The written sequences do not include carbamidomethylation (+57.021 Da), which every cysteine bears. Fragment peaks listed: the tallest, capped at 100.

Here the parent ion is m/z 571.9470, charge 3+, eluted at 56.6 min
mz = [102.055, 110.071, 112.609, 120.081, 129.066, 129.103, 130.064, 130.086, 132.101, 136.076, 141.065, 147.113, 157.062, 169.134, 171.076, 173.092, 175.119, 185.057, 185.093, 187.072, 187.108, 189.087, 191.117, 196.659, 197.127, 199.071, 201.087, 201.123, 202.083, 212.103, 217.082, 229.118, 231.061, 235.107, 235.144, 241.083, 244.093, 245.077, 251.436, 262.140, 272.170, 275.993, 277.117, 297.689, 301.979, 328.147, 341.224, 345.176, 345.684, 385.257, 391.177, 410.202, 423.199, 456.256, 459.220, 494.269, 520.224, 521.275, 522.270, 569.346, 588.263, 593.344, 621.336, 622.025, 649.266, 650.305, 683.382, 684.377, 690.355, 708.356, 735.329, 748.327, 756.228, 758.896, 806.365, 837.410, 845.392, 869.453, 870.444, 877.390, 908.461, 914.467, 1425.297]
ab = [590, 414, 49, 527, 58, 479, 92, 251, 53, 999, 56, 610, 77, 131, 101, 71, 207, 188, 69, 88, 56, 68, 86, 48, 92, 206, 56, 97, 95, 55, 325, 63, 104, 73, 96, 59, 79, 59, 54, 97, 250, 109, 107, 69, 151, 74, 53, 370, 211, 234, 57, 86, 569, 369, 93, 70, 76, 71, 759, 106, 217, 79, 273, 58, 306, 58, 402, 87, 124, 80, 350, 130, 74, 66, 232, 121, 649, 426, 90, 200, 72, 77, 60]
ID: ARIDLNADPVEEEDK
Conf.: 0.99
Modifications: none | Elemental formula: C71H116N20O29 | Calculated monoisotopic mass: 1712.8217 Da | Cleavages seen: 11 of 14 | Measured neutral mass: 1712.819 Da | Residues whose order the peaks leave open: A1-I3, A7-D8
Peak annotations:
- 845.39: y7
- 147.11: y1
- 102.06: imm. E
- 423.20: y7(2+)
- 129.10: y1-H2O
- 869.45: b8
- 683.38: b6
- 456.26: b4
- 735.33: y13-NH3(2+)
- 649.27: y5
- 130.09: y1-NH3
- 748.33: y6
- 569.35: b5
- 262.14: y2
- 520.22: y4
- 391.18: y3
- 341.22: b3

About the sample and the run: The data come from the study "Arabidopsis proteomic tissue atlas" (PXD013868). Organism: Arabidopsis thaliana. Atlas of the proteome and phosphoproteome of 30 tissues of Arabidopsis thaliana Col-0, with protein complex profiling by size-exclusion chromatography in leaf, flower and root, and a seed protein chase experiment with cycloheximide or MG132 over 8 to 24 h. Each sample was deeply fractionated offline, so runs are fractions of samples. Sample details: strain: Columbia-0; genotype: wild type. Digested with trypsin. MS/MS on Q Exactive HF, fragmentation by HCD.